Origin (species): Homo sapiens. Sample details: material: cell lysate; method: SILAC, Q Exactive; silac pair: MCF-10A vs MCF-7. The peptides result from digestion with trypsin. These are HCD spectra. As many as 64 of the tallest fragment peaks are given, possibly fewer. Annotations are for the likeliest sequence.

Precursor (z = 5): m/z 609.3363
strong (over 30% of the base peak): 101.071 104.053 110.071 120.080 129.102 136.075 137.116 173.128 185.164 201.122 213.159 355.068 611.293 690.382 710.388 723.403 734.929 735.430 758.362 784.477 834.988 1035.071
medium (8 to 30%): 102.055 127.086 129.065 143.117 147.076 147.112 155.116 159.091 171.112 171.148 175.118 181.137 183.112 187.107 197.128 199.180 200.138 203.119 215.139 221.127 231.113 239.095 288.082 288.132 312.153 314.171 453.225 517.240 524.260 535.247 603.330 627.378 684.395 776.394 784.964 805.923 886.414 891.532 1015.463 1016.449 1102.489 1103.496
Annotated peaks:
ion	m/z
y1	147.112
y11^2	627.378
y13^2	734.929
y15^2	834.988
y16^2	891.532
y19^2	1035.071
y19^3	690.382
y20^3	723.403
b6	535.247
b8	776.394
y1-H2O	129.102
b2-H2O	231.113
b6-H2O	517.240
a2	221.127
GDD internal	288.082
Q immonium	101.071
E immonium	102.055
F immonium	120.080
y13^2 13C	735.430
Peptide: FTASAGIQVVGDDLTVTNPKRIAKAVNEK (90%)
PTMs: none
Theoretical neutral mass: 3041.6509 Da
Error: -1.9 ppm
Intensity explained: 37%
Bonds covered: 9 of 28
Protein: Alpha-enolase (ENO1, P06733)
Position in protein: 307-335
Measured neutral mass: 3041.645 Da
Order taken from the database: F1-G6, I7-Q8, G11-D13, T15-V16, T17-N18, P19-E28